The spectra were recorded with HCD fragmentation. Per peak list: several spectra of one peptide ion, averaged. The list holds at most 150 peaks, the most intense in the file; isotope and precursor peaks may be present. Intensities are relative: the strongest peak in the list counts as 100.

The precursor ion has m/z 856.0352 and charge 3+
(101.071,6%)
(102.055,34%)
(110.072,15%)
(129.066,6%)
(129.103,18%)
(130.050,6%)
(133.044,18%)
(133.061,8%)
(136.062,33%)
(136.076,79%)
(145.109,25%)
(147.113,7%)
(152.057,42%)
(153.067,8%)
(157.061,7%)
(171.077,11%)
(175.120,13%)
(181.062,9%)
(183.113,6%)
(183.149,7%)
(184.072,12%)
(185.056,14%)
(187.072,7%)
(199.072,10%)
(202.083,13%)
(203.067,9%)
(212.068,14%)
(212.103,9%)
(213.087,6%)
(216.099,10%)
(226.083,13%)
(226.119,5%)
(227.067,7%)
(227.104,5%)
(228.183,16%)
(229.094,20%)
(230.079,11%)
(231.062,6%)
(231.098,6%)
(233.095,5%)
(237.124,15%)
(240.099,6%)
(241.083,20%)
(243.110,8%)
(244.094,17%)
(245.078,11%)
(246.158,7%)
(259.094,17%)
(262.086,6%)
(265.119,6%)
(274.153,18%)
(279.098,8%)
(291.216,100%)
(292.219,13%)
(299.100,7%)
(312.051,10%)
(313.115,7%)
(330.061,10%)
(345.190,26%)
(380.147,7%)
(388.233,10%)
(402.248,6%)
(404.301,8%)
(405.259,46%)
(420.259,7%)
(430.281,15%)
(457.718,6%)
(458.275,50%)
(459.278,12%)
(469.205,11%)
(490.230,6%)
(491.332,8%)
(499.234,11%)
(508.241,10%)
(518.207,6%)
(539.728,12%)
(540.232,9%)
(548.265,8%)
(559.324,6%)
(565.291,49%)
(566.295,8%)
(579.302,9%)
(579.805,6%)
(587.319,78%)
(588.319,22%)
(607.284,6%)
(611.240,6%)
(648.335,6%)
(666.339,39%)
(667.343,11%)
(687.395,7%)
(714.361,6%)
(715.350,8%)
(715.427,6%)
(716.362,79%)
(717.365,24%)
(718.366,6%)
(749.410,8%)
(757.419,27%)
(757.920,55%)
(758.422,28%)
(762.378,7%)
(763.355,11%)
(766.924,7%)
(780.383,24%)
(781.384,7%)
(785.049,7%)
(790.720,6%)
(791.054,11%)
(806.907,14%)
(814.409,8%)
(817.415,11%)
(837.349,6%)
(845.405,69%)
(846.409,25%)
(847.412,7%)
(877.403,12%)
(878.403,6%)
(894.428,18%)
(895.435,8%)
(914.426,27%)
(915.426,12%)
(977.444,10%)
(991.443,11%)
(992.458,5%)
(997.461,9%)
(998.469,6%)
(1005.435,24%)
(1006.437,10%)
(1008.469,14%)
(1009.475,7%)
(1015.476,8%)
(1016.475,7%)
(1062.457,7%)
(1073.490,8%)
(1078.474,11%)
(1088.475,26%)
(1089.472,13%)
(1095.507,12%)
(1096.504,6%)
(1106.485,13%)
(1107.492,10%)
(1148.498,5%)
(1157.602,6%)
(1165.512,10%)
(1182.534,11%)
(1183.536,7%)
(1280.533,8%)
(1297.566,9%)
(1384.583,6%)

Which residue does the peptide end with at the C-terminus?
Lysine, written K.

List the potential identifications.
* [iTRAQ4plex]-EALEEEC[Carbamidomethyl]TYDSSNNNTC[Carbamidomethyl]NK[iTRAQ4plex] (confidence 99%)

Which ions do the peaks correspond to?
immonium E: 102.055
immonium C(cam): 133.044
immonium Y: 136.076
tag ion: 145.109
internal-SN-H2O: 184.072
internal-DS-H2O: 185.056
internal-SN: 202.083
internal-DS: 203.067
internal-NT: 216.099
internal-NN: 229.094
internal-EE-CO: 231.098
internal-TY-CO: 237.124
internal-EE-H2O: 241.083
a(1): 246.158
internal-EE: 259.094
internal-C[Carbamidomethyl]T: 262.086
internal-TY: 265.119
b(1): 274.153
internal-YD: 279.098
y(1): 291.216
y(1) iso1: 292.219
b(2): 345.190
internal-TYD: 380.147
y(2)-NH3: 388.233
y(2): 405.259
a(3): 430.281
b(3): 458.275
b(3) iso1: 459.278
a(4): 559.324
y(3): 565.291
y(3) iso1: 566.295
b(4): 587.319
b(4) iso1: 588.319
y(4)-H2O: 648.335
y(4): 666.339
y(4) iso1: 667.343
b(5): 716.362
b(5) iso1: 717.365
b(5) iso2: 718.366
y(5)-H2O: 762.378
y(5)-NH3: 763.355
y(5): 780.383
y(5) iso1: 781.384
a(6): 817.415
b(6): 845.405
b(6) iso1: 846.409
b(6) iso2: 847.412
y(6)-NH3: 877.403
y(6)-NH3 iso1: 878.403
y(6): 894.428
y(6) iso1: 895.435
a(7): 977.444
y(7)-NH3: 991.443
y(7)-NH3 iso1: 992.458
b(7): 1005.435
b(7) iso1: 1006.437
y(7): 1008.469
y(7) iso1: 1009.475
y(8)-NH3: 1078.474
b(8)-H2O: 1088.475
b(8)-H2O iso1: 1089.472
y(8): 1095.507
y(8) iso1: 1096.504
b(8): 1106.485
b(8) iso1: 1107.492
y(9)-NH3: 1165.512
y(9): 1182.534
y(9) iso1: 1183.536
y(10)-NH3: 1280.533
y(10): 1297.566
b(10): 1384.583

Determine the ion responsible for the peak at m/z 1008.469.
The ion at m/z 1008.469 is y(7), corresponding to the last 7 residues (NNNTCNK), charge 1+.

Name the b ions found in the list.
b1, b2, b3, b4, b5, b6, b7, b8 and b10.

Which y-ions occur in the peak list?
y1, y2, y3, y4, y5, y6, y7, y8, y9 and y10.